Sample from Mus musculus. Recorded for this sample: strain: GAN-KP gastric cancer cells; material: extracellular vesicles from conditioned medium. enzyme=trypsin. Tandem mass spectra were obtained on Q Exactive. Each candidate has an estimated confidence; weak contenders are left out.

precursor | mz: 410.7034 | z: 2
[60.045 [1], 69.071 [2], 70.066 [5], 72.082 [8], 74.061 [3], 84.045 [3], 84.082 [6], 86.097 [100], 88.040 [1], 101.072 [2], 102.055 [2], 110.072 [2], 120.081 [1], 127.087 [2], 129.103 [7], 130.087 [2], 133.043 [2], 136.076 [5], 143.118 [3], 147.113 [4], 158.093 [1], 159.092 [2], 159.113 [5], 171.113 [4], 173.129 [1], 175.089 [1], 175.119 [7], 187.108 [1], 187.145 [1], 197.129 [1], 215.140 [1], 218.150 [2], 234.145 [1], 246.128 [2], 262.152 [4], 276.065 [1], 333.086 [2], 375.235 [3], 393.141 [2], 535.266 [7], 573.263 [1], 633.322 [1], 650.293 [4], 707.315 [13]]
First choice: LGDC(cam)ISR, probability 99%
Molecular formula: C32H57N11O12S
Calculated mass: 819.3909 Da
Mass error: +1.7 ppm
Share of listed intensity explained: 67%
Bonds covered: 6 of 6
Neutral mass: 819.392 Da
Residues the ladder does not order: none
Explained peaks: 86.097 = imm(L/I); 707.315 = y6+; 535.266 = y4+; 175.119 = y1+; 650.293 = y5+; 171.113 = b2+; 262.152 = y2+; 143.118 = a2+; 375.235 = y3+; 133.043 = imm(C(cam)); 333.086 = internal GDC(cam); 276.065 = internal DC(cam); 88.040 = imm(D); 158.093 = y1-NH3+; 60.045 = imm(S)